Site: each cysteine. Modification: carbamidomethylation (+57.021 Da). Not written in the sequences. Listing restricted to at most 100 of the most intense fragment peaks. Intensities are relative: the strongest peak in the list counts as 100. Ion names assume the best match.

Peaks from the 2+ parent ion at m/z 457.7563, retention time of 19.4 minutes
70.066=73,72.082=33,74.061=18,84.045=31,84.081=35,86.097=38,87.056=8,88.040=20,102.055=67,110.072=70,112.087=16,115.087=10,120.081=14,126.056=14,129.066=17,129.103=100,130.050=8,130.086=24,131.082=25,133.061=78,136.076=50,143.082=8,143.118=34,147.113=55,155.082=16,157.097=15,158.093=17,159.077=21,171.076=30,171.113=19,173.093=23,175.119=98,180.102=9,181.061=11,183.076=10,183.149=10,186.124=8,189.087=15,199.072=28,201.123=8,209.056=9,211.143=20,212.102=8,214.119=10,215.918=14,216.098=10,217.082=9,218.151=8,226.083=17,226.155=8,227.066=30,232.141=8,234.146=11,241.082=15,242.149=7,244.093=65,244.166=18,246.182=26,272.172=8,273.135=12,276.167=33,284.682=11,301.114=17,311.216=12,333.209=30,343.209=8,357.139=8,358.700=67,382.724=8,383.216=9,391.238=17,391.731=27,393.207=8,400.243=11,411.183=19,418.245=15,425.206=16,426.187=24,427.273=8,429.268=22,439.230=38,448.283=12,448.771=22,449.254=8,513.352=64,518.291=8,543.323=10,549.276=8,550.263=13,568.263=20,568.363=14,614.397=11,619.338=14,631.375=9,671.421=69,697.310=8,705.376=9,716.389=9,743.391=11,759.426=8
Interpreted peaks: 147.113 is y1 | 513.352 is y4 | 614.397 is y5 | 671.421 is y6 | 400.243 is y7^2 | 244.093 is b2 | 301.114 is b3 | 129.103 is y1-H2O | 130.086 is y1-NH3 | 391.238 is y7-H2O^2 | 391.731 is y7-NH3^2 | 226.083 is b2-H2O | 227.066 is b2-NH3 | 88.040 is a1 | 216.098 is a2 | 70.066 is imm P | 74.061 is imm T | 84.045 is imm Q-NH3 | 84.081 is imm K-NH3 | 86.097 is imm L/I | 112.087 is imm R-NH3
Proposed peptide: DQGTPLRK
Est. probability: 99%
Other contenders: n/a
PTMs: none
Formula: C38H67N13O13
Calculated monoisotopic mass: 913.4981 Da
Precursor error: -0.1 ppm
Intensity explained: 33%
Taxon: Ectocarpus siliculosus

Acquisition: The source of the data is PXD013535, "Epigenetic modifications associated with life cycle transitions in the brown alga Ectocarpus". The sample originates from Ectocarpus siliculosus. The study surveys histone post-translational modifications in the brown alga Ectocarpus by mass spectrometry of gel-purified histones. It combines this census with ChIP-seq and RNA-seq of sporophyte and gametophyte generations to relate histone marks to generation-biased gene expression. The deposited runs are identification runs. Sample conditions: strain: Ec32; material: histones from isolated nuclei; extract: acid-extracted histones, SDS-PAGE gel band, protease digest. Proteolysis was carried out with trypsin. These are HCD spectra acquired on Q Exactive HF-X.